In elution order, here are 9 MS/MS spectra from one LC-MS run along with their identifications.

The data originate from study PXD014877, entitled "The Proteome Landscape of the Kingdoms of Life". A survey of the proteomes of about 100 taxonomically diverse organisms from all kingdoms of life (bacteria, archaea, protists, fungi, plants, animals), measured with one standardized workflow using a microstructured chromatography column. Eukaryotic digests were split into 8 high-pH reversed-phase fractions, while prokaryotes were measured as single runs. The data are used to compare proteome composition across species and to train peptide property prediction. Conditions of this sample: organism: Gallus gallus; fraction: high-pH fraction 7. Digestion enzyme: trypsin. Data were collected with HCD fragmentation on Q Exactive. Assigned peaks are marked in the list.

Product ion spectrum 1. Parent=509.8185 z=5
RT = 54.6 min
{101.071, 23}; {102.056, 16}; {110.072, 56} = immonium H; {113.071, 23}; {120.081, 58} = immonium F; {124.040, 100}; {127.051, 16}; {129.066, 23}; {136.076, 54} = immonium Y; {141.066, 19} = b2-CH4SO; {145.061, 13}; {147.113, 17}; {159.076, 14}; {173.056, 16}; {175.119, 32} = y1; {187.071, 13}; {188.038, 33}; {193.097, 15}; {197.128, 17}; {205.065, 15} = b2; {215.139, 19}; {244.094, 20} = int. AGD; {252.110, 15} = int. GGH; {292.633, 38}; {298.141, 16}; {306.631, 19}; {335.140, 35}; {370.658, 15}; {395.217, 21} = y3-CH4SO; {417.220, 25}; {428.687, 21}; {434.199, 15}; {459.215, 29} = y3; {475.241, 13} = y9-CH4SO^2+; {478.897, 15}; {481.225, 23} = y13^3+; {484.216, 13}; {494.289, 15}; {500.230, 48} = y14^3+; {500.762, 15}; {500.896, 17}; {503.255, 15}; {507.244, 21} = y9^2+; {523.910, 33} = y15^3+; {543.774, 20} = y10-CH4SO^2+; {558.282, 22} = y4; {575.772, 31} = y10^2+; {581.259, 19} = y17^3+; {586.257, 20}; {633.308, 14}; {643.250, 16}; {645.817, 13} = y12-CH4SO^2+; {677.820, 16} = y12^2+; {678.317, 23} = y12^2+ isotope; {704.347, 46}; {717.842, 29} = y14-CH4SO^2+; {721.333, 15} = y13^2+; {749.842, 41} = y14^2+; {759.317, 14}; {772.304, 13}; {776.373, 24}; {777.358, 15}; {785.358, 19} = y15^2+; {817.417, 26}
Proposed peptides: {"GM(+15.99)GGHGYGAGDAGSGFHGGGHFVHM(+15.99)R": "90%"}
Mods: oxidation on M2 and oxidation on M25
Elemental formula: C107H149N37O33S2
Matched intensity: 46%

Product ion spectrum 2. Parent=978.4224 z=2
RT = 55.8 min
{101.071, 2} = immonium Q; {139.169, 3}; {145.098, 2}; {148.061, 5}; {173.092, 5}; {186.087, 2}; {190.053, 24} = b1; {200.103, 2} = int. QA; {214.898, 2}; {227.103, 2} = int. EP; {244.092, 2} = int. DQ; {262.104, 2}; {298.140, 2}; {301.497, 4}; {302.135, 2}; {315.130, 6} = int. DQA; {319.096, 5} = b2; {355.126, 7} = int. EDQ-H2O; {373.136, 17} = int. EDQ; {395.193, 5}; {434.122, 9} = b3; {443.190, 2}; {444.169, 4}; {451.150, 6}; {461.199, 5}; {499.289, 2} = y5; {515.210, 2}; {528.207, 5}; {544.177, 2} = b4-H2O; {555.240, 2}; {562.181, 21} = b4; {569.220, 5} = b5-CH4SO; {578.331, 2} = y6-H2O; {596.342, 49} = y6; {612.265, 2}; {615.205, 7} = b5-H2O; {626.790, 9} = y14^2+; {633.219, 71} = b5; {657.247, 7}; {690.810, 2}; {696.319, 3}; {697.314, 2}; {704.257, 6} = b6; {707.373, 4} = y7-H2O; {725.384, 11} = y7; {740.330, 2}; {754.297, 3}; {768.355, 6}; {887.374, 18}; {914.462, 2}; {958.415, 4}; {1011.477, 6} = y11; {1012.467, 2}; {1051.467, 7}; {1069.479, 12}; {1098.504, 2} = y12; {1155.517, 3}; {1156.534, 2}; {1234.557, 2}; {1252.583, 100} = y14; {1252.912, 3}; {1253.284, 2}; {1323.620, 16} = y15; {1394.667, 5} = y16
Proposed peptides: {"(+42.01)-M(+15.99)EDQAAPGSGGGDEPPGPTK": "99%"}
Mods: acetylation on the N-terminus and oxidation on M1
Elemental formula: C79H122N22O34S
Matched intensity: 73%
Probable second peptide in the scan: TAEPPAENTSAPEAEQGGAE, charge 2, m/z 978.43; its peaks: 148.06 -> y1 | 173.09 -> b2 | 302.14 -> b3 | 461.20 -> y5 | 696.32 -> b7 | 887.37 -> y9 | 958.42 -> y10 | 1069.48 -> b11

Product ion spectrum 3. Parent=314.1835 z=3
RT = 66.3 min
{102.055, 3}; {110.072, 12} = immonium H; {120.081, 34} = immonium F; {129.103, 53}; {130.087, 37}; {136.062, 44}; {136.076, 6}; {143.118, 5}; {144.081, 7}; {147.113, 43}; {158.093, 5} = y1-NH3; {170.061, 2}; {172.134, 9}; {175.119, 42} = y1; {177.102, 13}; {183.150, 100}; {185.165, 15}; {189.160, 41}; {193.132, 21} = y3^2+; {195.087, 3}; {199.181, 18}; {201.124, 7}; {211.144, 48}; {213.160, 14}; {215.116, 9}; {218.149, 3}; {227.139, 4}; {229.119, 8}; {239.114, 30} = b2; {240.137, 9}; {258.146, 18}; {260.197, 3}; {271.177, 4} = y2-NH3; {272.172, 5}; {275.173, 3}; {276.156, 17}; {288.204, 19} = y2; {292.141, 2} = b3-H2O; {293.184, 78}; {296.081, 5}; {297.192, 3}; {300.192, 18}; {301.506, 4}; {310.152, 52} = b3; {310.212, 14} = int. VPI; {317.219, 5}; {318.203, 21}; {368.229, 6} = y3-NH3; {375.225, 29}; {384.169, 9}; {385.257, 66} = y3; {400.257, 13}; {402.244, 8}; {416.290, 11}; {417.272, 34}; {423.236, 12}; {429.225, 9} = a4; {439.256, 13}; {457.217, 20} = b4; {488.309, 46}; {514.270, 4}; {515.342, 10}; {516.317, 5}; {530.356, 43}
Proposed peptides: {"THAFVPIR": "90%"}
Mods: none
Elemental formula: C44H69N13O10
Matched intensity: 27%

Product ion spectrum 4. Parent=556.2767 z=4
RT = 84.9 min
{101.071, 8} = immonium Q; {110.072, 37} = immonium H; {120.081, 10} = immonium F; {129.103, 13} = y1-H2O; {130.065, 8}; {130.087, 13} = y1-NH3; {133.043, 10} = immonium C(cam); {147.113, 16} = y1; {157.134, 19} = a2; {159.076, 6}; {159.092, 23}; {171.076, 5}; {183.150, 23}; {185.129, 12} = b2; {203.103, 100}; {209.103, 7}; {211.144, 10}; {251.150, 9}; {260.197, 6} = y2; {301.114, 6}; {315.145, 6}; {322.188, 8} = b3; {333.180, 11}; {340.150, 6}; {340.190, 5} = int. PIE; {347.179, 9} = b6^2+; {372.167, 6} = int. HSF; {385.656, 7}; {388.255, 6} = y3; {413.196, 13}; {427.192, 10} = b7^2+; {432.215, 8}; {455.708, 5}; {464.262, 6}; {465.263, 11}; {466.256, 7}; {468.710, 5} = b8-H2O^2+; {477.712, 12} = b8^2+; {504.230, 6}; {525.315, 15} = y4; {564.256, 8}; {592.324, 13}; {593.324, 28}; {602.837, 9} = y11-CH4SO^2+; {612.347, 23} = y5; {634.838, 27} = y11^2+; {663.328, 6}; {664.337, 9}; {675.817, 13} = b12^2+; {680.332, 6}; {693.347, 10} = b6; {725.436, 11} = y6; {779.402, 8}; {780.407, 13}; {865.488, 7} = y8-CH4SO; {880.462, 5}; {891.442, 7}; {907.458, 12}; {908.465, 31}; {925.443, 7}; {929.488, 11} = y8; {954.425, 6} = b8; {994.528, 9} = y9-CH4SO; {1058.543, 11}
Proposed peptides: {"IAHSFHC(+57.02)TPIEGM(+15.99)LSHQLK": "99%"}
Mods: carbamidomethylation on C7 and oxidation on M13
Elemental formula: C97H152N28O28S2
Matched intensity: 43%

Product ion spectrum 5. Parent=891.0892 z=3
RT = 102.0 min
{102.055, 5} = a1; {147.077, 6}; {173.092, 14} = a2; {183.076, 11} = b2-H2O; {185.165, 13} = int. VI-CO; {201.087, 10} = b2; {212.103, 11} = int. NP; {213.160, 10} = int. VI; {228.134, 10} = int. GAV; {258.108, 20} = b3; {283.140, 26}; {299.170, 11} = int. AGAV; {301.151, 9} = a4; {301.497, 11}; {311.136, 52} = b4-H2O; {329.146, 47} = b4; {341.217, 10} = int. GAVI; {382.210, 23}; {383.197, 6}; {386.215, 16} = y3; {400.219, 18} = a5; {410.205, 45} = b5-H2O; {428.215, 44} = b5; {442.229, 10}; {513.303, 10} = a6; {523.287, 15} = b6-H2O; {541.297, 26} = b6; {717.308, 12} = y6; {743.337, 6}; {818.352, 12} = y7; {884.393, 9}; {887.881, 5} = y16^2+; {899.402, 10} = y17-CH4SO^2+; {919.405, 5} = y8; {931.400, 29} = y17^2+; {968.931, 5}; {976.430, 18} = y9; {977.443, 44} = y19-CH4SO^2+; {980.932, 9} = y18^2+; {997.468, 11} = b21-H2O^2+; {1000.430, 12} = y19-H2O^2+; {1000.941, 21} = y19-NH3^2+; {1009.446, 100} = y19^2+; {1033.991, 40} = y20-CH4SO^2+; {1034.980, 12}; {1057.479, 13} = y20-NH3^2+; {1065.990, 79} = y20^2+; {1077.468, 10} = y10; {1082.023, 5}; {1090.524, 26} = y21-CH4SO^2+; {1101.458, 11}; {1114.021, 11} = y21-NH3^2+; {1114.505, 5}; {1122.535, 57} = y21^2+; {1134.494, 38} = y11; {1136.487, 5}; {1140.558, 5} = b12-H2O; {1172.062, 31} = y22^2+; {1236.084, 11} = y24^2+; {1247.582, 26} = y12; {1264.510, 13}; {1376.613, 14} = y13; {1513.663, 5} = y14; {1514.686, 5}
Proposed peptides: {"EAGAVIIGVSNM(+15.99)HELGTGTTGC(+57.02)NPNR": "99%"}
Mods: oxidation on M12 and carbamidomethylation on C22
Elemental formula: C108H179N35O40S2
Matched intensity: 87%

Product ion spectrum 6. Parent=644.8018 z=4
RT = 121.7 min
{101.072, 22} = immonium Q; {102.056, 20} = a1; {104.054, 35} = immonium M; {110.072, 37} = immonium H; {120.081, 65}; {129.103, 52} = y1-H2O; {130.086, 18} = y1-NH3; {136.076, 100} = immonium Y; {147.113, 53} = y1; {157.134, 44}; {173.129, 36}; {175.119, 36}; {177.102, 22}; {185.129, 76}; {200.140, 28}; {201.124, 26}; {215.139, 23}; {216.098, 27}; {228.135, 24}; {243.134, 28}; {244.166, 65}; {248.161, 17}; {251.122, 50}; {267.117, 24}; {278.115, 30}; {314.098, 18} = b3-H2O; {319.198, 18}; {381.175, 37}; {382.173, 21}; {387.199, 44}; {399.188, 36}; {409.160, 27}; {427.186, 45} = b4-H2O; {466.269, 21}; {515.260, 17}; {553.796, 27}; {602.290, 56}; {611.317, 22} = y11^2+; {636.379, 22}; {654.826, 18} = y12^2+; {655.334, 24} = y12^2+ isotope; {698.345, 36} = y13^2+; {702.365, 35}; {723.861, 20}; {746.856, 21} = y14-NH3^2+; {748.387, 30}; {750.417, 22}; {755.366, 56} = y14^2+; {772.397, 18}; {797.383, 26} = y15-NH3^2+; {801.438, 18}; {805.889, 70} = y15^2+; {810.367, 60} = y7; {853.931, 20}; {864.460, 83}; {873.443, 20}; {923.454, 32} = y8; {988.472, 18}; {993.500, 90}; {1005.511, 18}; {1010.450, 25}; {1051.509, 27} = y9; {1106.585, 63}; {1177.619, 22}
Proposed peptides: {"EDSIMYNITNSSGIQIGSHNHMK": "90%"}
Mods: none
Elemental formula: C107H170N32O38S2
Matched intensity: 35%

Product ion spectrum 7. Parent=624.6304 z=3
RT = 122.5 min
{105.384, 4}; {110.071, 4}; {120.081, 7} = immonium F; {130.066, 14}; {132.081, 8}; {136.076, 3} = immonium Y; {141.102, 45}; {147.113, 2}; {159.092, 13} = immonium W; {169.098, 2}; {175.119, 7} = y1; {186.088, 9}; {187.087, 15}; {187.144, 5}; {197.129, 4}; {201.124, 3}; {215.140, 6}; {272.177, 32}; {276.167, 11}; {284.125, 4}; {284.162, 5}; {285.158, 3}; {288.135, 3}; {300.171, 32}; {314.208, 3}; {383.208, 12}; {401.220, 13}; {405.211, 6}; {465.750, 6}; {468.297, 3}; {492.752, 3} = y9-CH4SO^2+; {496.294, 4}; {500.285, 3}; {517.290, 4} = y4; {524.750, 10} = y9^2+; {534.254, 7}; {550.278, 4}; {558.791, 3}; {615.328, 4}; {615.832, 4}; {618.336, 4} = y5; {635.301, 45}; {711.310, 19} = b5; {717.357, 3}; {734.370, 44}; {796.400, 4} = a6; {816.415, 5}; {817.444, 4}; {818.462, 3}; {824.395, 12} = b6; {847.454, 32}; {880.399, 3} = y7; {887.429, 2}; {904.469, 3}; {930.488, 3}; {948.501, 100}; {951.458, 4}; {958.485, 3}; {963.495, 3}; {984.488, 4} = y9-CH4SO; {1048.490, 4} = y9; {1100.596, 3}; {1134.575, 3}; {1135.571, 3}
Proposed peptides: {"YRDFEIPADM(+15.99)TGVWR": "90%"}
Mods: oxidation on M10
Elemental formula: C84H122N22O25S
Matched intensity: 15%

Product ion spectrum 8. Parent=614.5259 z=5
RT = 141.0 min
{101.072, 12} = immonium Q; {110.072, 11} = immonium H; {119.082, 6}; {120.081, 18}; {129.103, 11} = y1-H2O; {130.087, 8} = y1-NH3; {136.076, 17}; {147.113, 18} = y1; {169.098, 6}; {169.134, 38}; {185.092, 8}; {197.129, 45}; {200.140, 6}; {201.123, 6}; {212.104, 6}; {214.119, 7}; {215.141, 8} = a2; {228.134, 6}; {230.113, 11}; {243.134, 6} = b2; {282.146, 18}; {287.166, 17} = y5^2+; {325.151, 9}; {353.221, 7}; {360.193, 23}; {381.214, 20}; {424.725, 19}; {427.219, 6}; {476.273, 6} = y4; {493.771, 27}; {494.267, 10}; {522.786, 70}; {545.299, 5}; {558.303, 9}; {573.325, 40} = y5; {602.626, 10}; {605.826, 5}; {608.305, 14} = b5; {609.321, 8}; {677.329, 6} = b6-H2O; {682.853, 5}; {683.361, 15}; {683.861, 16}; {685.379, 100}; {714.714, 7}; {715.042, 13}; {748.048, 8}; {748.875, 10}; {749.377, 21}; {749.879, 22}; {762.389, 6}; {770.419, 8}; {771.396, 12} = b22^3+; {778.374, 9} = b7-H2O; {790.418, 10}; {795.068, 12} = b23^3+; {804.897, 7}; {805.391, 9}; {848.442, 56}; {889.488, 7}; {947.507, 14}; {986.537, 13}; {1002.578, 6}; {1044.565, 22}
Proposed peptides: {"LEHDLSTIQALSAVHRPDAEGAAIPSLEK": "90%"}
Mods: none
Elemental formula: C133H218N38O45
Matched intensity: 19%

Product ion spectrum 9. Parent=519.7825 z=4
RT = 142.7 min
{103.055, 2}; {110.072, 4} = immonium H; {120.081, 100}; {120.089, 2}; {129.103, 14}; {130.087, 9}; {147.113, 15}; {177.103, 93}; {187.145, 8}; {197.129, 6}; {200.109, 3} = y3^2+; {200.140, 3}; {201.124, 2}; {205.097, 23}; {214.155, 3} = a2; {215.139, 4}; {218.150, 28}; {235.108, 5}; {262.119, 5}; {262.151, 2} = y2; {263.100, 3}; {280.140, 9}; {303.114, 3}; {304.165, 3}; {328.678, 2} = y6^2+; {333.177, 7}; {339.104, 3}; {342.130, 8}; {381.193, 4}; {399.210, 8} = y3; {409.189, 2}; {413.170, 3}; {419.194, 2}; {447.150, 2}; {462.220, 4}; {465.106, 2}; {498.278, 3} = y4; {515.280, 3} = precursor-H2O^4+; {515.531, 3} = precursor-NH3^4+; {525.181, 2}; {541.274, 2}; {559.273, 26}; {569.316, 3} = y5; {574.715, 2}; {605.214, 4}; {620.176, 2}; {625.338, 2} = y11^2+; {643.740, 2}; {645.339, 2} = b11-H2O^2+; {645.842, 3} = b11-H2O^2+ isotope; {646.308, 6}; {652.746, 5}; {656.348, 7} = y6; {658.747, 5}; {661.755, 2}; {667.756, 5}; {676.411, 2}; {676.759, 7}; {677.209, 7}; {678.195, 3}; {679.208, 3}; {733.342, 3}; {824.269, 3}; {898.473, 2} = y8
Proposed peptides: {"QLTLEELHTIEISAVHSR": "90%"}
Mods: none
Elemental formula: C90H150N26O30
Matched intensity: 10%